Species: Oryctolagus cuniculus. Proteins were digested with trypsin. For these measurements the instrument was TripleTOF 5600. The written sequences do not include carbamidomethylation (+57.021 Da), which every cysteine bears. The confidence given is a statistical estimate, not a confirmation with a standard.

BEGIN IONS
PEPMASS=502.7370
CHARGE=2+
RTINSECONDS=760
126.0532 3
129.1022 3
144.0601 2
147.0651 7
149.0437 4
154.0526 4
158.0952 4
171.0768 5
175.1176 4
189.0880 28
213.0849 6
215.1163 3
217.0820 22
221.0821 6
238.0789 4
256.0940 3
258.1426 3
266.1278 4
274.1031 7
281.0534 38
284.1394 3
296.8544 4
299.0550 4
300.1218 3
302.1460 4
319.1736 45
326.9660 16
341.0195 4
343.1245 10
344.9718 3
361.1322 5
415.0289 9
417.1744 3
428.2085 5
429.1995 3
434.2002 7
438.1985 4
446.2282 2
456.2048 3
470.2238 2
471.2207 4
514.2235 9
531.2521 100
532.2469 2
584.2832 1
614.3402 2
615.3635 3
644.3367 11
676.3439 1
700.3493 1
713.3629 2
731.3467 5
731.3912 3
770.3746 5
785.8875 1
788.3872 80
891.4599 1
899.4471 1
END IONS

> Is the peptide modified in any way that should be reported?
Negative.

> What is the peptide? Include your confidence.
1) SEGSLPDSGR [0.99]

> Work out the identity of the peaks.
175.12 y1+, 319.17 y3+, 434.20 y4+, 531.25 y5+, 266.13 y5++, 644.34 y6+, 788.39 y8+, 217.08 b2+, 274.10 b3+, 361.13 b4+, 158.10 y1-NH3+, 215.12 y2-NH3+, 302.15 y3-NH3+, 417.17 y4-NH3+, 514.22 y5-NH3+, 713.36 y7-H2O+, 770.37 y8-H2O+, 256.09 b3-H2O+, 343.12 b4-H2O+, 456.20 b5-H2O+, 189.09 a2+, 213.08 int PD, 258.14 int GSL

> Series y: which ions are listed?
y1, y3, y4, y5, y6 and y8.

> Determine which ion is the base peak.
The peak at m/z 531.2521 is y5+: the last 5 residues (PDSGR), charge 1+.

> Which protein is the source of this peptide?
Angiotensin-converting enzyme (ACE, P12822), residues 1237 to 1246.

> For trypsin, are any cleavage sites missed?
No.